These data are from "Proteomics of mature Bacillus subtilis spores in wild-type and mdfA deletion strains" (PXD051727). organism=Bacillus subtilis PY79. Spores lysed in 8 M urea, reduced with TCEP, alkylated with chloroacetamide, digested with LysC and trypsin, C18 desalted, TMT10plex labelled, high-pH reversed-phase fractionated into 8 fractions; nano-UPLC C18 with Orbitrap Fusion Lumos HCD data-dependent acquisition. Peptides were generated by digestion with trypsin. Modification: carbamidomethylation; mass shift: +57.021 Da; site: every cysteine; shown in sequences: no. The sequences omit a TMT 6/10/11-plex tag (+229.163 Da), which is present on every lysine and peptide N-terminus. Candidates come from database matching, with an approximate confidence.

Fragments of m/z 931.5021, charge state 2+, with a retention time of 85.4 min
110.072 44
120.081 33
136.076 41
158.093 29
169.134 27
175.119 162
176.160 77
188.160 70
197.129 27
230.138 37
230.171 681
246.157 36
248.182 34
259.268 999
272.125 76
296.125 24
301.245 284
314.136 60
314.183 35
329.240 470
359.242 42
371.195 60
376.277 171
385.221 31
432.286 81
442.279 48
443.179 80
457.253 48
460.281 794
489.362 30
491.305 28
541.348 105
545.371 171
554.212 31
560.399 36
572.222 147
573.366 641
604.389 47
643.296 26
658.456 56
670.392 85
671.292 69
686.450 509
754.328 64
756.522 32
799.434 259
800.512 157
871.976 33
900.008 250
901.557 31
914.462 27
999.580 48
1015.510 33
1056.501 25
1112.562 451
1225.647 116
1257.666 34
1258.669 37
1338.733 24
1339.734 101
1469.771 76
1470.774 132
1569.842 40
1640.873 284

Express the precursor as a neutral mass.
With 1.00728 as the proton mass, (m/z − 1.00728) × 2 = 1860.990 Da.

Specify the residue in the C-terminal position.
Arginine, i.e. R.

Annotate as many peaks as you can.
y(1) = 175.119; y(2) = 246.157; y(3) = 359.242; b(1) = 329.240; b(2) = 460.281; b(3) = 573.366; b(4) = 686.450; b(7) = 999.580; b(9) = 1257.666; y(1)-NH3 = 158.093; y(4)-CH4SO = 442.279; y(5)-CH4SO = 541.348; y(6)-CH4SO = 670.392; y(7)-CH4SO = 799.434; y(8)-CH4SO = 914.462; y(9)-CH4SO = 1015.510; y(10)-CH4SO = 1112.562; y(11)-CH4SO = 1225.647; y(13)-CH4SO = 1469.771; b(10)-H2O = 1338.733; a(1) = 301.245; a(2) = 432.286; a(3) = 545.371; a(4) = 658.456; PTD-H2O internal = 296.125; PTD internal = 314.136; PTDE internal = 443.179; PTDEE internal = 572.222; PTDEEV internal = 671.292; whole tag = 230.171; b(9)+i = 1258.669; y(13)-CH4SO+i = 1470.774

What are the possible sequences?
VMIIPTDEEVM(+15.99)IAR
Match confidence: high
Also possible: none found

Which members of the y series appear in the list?
y1, y2 and y3.

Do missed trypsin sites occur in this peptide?
The peptide contains none.

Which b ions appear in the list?
b1, b2, b3, b4, b7 and b9.

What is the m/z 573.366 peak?
The signal at m/z 573.366 corresponds to b(3), namely the first 3 residues (VMI), charge 1+.